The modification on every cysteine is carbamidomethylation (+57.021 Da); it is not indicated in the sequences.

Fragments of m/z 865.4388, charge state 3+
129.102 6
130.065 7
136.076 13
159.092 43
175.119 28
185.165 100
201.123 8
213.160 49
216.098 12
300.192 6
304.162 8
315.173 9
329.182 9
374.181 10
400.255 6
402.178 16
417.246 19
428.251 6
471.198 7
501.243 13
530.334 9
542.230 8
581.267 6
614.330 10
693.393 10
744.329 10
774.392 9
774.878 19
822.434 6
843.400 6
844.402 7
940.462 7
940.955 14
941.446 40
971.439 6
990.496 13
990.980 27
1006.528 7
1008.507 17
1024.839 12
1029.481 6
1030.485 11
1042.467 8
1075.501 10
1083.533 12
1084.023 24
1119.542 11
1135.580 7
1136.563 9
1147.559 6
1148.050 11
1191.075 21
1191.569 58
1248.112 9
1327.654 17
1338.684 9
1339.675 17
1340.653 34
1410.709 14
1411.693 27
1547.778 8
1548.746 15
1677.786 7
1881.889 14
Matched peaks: Imm-Y 136.08, Imm-W 159.09, y1 175.12, a2 185.17, LS internal 201.12, b2 213.16, SGA internal 216.10, b3 300.19, y2 304.16, LSGA internal 329.18, a5 400.26, SGAW internal 402.18, y3 417.25, b5 428.25, GFEH internal 471.20, y4 530.33, b6 614.33, y5 693.39, y13++ 774.88, y6 822.43, y16++ 941.45, y8-H2O 990.50, y17++ 990.98, y8 1008.51, y18-NH3++ 1075.50, y18++ 1084.02, y19++ 1119.54, y9 1136.56, y20++ 1148.05, y21++ 1191.57, y22++ 1248.11, y11 1340.65, y12 1411.69, y13 1548.75, y14 1677.79, y16 1881.89
Candidate: VLSGAWVGFEHAGFQGQ(+0.98)Q(+0.98)YILER, 95%
Mods: deamidation on Q17 and deamidation on Q18
Formula: C120H172N30O35
Calculated monoisotopic mass: 2593.2601 Da
Mass error: +13.3 ppm
Bond coverage: 19 of 22
Species: Homo sapiens
Order not fixed by the main ion series: G8-F9, G13-F14, G16-Q17

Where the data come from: Sample organism: Homo sapiens. Recorded for this sample: material: lens fiber cells; extract: urea-insoluble fraction; lens region: outer nucleus. The digesting enzyme was trypsin. The peptide ions were fragmented by HCD; the mass spectrometer was Q Exactive.